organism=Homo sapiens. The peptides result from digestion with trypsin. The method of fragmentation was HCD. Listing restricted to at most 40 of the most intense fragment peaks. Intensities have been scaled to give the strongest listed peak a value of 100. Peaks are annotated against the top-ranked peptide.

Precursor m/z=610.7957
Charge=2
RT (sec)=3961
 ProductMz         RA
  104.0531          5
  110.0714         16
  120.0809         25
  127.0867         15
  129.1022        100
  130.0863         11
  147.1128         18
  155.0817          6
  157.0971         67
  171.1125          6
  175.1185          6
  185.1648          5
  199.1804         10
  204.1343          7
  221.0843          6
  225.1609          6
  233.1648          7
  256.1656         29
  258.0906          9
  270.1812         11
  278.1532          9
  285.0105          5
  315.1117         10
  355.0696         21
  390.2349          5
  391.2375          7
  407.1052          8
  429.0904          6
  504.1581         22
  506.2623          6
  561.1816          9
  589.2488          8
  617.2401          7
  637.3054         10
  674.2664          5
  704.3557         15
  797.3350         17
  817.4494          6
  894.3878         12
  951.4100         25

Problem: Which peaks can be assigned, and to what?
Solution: 147.1128 is y1 +K; 278.1532 is y2 +M; 391.2375 is y3 +I; 506.2623 is y4 +D; 637.3054 is y5 +M; 797.3350 is y6 +C(cam); 894.3878 is y7 +P; 951.4100 is y8 +G; 157.0971 is b1 +(carb)-L; 270.1812 is b2 +L; 130.0863 is y1-NH3; 129.1022 is a1; 127.0867 is int. GP-CO; 155.0817 is int. GP; 171.1125 is int. LG; 258.0906 is int. PC(cam); 315.1117 is int. GPC(cam); 407.1052 is int. C(cam)MD; 504.1581 is int. PC(cam)MD; 617.2401 is int. PC(cam)MDI; 104.0531 is imm M

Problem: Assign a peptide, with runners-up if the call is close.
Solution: (carb)-LLGPC(cam)MDIMK
Confidence: high, 99%
Close rivals: none

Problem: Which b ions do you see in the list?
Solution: b1 and b2.

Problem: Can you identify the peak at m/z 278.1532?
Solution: Ion y2 is the peak at m/z 278.1532: the last 2 residues (MK), charge 1+.